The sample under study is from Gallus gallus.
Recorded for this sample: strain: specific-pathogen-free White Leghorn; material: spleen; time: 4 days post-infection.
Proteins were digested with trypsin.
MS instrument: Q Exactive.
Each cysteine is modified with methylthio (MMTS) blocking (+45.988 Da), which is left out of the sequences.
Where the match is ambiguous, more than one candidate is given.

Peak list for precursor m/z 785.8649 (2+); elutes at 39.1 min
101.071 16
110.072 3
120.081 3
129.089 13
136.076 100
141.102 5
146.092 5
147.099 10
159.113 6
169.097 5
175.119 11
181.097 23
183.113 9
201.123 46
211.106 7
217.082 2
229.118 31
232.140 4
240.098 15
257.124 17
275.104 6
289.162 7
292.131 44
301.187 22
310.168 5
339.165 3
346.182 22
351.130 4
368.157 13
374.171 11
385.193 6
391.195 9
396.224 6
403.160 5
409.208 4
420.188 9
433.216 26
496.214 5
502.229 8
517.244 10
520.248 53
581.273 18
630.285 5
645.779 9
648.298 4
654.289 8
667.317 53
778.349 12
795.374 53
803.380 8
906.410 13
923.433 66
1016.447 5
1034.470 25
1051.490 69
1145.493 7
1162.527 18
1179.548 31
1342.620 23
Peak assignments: y1 = 175.119 | y2 = 232.140 | y3 = 289.162 | y4 = 346.182 | y5 = 433.216 | y7 = 667.317 | y8 = 795.374 | y9 = 923.433 | y11 = 1179.548 | y12 = 1342.620 | b2 = 229.118 | b5 = 648.298 | b8 = 1051.490 | y8-NH3 = 778.349 | y9-NH3 = 906.410 | y10-H2O^2 = 517.244 | y11-NH3 = 1162.527 | y11-H2O^2 = 581.273 | b2-H2O = 211.106 | b3-H2O = 374.171 | b4-H2O = 502.229 | b5-H2O = 630.285 | a2 = 201.123 | int(QQ) = 257.124 | int(YQ) = 292.131 | int(VYQ) = 391.195 | int(YQQ) = 420.188 | imm(Q) = 101.071 | imm(F) = 120.081 | imm(Y) = 136.076
Top candidate: EVYQQQQFSSGGGR
ID confidence: very high
Modified residues: none; Formula: C66H99N21O24; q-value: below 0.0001; Order taken from the database: E1-V2